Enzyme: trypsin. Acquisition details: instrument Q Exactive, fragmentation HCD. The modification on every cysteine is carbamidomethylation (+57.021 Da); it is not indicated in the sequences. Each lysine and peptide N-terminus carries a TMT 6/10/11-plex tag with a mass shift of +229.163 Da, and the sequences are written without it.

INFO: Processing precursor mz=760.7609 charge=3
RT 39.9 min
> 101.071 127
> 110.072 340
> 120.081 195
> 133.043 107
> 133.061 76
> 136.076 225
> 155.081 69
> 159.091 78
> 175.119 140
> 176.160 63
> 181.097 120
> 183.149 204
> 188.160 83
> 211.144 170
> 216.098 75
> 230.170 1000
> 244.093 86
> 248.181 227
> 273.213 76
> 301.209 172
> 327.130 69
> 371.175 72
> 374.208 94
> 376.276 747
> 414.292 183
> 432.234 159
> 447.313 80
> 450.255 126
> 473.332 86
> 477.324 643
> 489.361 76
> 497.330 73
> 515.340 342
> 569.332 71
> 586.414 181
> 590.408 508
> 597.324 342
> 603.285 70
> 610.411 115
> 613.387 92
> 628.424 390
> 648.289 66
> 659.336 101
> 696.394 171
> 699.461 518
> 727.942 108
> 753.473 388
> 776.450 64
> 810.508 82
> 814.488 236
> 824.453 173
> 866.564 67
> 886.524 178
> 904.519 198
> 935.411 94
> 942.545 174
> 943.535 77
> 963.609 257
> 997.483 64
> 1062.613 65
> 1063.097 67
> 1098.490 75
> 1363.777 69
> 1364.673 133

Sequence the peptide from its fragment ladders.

Taking the precursor at m/z 760.7609 with its charge of 3+, we get a neutral mass of 2279.261 Da.

The y ions, taken from the C-terminus, build up from water plus a proton (19.018):
y1 376.276: +357.258 = K(+229.16)
y2 477.324: +101.048 = T
y3 590.408: +113.084 = L/I
y4 753.473: +163.065 = Y
y6 963.609: +210.136 = perhaps L/I + P (order unknown)
How far from the last y ion to MH+? 1316.66 = unidentified residues

b ladder, read from the N-terminal end, beginning with a proton (1.007):
b1 301.209: +300.202 = A with the terminal +229.16
b2 414.292: +113.083 = L/I
b3 515.340: +101.048 = T
b4 628.424: +113.084 = L/I
b5 699.461: +71.037 = A
b6 814.488: +115.027 = a mass that would fit D
b7 942.545: +128.057 = Q

The complement of y 963.609 lies 375.12 from b 942.545: unidentified residues

The steps fix ALTLA(115.027 Da)Q(375.12 Da)(210.136 Da)YLTK, where a mass stands for residues that they leave open. Leu and Ile weigh the same, so both are written L.

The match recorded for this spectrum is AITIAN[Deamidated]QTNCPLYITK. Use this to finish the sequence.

115.027 = N[Deamidated] (calculated 115.027)
375.12 = TNC[Carbamidomethyl] (calculated 375.121)
210.136 = PL (calculated 210.137)
Whole peptide: calculated 2279.260 Da, measured 2279.261.

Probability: 99%
Peak assignments:
- 101.071: imm Q
- 133.043: imm C(cam)
- 136.076: imm Y
- 183.149: PL-CO internal
- 211.144: PL internal
- 216.098: TN internal
- 230.170: whole tag
- 244.093: N[Deamidated]Q internal
- 273.213: a1
- 301.209: b1
- 371.175: CPL internal
- 374.208: PLY internal
- 376.276: y1
- 414.292: b2
- 477.324: y2
- 497.330: b3-H2O
- 515.340: b3
- 590.408: y3
- 610.411: b4-H2O
- 628.424: b4
- 699.461: b5
- 753.473: y4
- 814.488: b6
- 942.545: b7
- 963.609: y6